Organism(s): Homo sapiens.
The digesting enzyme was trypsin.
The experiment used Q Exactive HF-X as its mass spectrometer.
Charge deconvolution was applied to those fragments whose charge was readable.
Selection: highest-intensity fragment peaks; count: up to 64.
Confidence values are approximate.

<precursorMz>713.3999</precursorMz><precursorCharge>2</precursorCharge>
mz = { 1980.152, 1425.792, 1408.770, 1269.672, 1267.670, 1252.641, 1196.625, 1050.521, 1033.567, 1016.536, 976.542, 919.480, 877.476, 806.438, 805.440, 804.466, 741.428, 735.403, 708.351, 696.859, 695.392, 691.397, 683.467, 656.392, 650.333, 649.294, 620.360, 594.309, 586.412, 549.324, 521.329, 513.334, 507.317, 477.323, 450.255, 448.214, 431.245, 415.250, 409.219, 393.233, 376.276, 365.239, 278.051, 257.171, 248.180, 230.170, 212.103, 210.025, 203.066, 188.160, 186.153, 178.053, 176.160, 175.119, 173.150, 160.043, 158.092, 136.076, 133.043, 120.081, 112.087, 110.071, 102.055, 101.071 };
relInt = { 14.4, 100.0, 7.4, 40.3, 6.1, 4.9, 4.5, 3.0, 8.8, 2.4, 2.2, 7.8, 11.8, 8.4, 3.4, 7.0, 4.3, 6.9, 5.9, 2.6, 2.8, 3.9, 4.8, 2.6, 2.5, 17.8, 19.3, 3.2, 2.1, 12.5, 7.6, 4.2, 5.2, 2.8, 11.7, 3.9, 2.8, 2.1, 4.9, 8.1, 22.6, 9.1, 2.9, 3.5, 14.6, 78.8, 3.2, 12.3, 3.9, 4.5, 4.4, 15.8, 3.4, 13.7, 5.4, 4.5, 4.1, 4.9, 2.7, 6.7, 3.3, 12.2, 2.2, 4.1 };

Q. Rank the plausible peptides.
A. [+229.1629]-YGVAANNMK[+229.1629] [0.99]

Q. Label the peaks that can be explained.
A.
ion	m/z
Imm-Y	136.076
tag ion	230.170
a1	365.239
y1	376.276
b1	393.233
b2	450.255
y2	507.317
a3	521.329
b3	549.324
b4	620.360
b5	691.397
y4	735.403
b6	805.440
y5	806.438
y6	877.476
b7	919.480
y7	976.542
y8-NH3	1016.536
y8	1033.567
b8	1050.521
prec	1425.792

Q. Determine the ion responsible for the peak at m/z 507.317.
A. m/z 507.317 represents y2, namely the last 2 residues (MK), charge 1+.

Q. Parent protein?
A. PHD finger protein 3 (PHF3, Q92576), residues 1298 to 1306.

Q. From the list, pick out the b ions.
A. b1, b2, b3, b4, b5, b6, b7 and b8.

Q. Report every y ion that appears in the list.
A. y1, y2, y4, y5, y6, y7 and y8.